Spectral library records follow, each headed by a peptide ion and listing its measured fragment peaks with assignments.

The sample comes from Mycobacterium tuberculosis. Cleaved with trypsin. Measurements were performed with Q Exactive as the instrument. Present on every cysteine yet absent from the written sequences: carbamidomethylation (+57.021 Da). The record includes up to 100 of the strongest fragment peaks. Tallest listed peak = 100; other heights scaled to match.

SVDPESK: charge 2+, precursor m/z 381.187
159.1128 = 100 <a2>; 173.1277 = 21; 175.1183 = 32; 187.1050 = 12 <b2>; 214.3348 = 50; 223.1583 = 8; 234.1452 = 28 <y2>; 305.0009 = 9
344.7170 = 10; 460.2383 = 35 <y4>; 517.2836 = 8; 575.2576 = 14 <y5>
ID confidence: firm, 98%

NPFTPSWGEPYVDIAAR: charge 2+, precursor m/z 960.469
150.1240 = 18; 175.1181 = 36 <y1>; 212.1052 = 27 <b2>; 219.1473 = 35; 247.1440 = 26; 278.8189 = 16; 342.1408 = 27 <b3-17>; 359.1729 = 40 <b3>
430.2719 = 29 <y4>; 460.2166 = 30 <b4>; 904.4886 = 24 <y8>; 991.5527 = 17; 1090.5435 = 23 <y10>; 1091.5881 = 23; 1268.9104 = 16; 1363.6820 = 19 <y12>
1415.8995 = 18; 1460.6819 = 100; 1461.7103 = 34
ID confidence: firm, 99%

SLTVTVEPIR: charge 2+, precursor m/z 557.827
161.7253 = 12; 173.1279 = 75 <a2>; 175.1205 = 15 <y1>; 201.1227 = 48 <b2>; 213.6909 = 100; 284.1572 = 27 <b3-18>; 302.1668 = 13 <b3>; 385.2485 = 21 <y3>
537.8716 = 11; 693.3438 = 11; 714.4114 = 51 <y6>; 813.4837 = 14 <y7>; 914.5290 = 26 <y8>
ID confidence: firm, 99%